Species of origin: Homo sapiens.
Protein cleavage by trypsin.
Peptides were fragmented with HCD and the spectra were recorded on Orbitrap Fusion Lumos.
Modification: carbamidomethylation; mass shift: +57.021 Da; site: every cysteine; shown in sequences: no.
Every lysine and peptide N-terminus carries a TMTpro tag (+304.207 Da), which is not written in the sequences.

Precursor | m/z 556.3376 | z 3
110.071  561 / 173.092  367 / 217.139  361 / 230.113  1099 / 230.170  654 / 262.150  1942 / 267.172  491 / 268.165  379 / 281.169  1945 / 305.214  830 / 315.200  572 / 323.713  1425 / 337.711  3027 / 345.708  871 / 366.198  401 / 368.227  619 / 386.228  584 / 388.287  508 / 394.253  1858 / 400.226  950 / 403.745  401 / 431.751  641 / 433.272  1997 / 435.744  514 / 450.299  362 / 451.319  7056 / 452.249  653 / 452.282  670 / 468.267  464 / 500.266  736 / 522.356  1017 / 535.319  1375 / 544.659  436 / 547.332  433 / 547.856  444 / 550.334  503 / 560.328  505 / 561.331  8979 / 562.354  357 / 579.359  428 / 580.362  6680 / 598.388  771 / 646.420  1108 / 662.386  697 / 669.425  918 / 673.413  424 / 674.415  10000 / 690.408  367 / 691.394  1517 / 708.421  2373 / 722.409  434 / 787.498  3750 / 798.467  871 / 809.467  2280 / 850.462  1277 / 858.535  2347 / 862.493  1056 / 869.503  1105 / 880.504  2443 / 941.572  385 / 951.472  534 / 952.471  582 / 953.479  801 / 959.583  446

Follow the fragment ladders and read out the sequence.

From precursor m/z 556.3376 and charge 3+, the neutral mass comes to 1665.991 Da.

y ions in order from the C-terminus, measured from water plus a proton (19.018):
y1 451.319: +432.301 = K(+304.21)
y2 580.362: +129.043 = E
y3 708.421: +128.059 = Q
y4 809.467: +101.046 = T
y5 880.504: +71.037 = A
Subtract the last y ion from the whole peptide (MH+): 786.49 = an unresolved gap

b ladder, read from the N-terminal end, beginning with a proton (1.007):
b1 433.272: +432.265 = Q with the terminal +304.21
b2 561.331: +128.059 = Q
b3 674.415: +113.084 = L/I
b4 787.498: +113.083 = L/I
b5 858.535: +71.037 = A
b6 959.583: +101.048 = T
From the last b ion to the whole peptide (MH+, less water): 689.40 = an unresolved gap

Answer: the peptide is QQIIATQEK, with calculated mass 1665.991 Da. These steps cannot tell L from I.

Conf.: 99%
Fragment annotation: 173.092 is AT internal, 230.113 is TQ internal, 305.214 is whole tag, 345.708 is y3-H2O++, 431.751 is y5-H2O++, 433.272 is b1, 451.319 is y1, 550.334 is precursor-H2O+++, 561.331 is b2, 562.354 is y2-H2O, 580.362 is y2, 646.420 is a3, 674.415 is b3, 690.408 is y3-H2O, 691.394 is y3-NH3, 708.421 is y3, 787.498 is b4, 809.467 is y4, 858.535 is b5, 862.493 is y5-H2O, 880.504 is y5, 941.572 is b6-H2O, 959.583 is b6